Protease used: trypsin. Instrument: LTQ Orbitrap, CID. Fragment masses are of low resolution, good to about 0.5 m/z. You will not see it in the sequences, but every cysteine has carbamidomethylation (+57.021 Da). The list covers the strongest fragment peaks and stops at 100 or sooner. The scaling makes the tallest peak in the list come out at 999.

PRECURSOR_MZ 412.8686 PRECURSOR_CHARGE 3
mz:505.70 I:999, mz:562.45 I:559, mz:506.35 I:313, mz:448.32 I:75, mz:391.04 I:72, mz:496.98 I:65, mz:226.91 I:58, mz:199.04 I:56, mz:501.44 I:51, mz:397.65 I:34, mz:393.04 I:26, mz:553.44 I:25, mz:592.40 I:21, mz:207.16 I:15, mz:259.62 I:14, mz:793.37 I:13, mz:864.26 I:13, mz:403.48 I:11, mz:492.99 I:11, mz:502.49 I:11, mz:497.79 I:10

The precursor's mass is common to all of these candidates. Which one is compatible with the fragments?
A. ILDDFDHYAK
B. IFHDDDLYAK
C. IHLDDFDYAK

A: ILDDFDHYAK. b and y ions with a match: 6 for A, 1 for B and 1 for C.

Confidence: confident, 99%
What each peak is: 199.04: a2, 391.04: y6²⁺, 448.32: y7²⁺, 505.70: y8²⁺, 553.44: y9-H2O²⁺, 562.45: y9²⁺